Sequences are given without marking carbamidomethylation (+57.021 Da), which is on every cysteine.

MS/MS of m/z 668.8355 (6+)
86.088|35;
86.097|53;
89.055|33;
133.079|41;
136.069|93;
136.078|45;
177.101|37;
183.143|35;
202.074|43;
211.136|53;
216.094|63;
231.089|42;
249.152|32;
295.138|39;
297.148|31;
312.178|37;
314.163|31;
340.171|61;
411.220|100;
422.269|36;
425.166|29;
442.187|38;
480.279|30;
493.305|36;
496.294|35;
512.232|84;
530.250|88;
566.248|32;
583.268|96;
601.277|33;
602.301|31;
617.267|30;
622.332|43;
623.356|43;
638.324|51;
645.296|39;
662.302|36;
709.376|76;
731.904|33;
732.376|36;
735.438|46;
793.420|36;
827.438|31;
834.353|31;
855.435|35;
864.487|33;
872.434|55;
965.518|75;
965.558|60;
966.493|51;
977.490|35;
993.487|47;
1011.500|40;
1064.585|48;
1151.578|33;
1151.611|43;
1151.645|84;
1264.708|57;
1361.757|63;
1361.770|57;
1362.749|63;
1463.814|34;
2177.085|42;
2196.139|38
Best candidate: none found

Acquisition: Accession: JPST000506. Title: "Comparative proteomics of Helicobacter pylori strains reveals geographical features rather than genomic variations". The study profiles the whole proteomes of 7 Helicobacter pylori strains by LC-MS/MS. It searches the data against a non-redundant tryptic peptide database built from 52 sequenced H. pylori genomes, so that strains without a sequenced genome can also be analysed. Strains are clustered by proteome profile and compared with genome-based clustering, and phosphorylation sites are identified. Sample details: organism: Helicobacter pylori. Digestion enzyme: trypsin.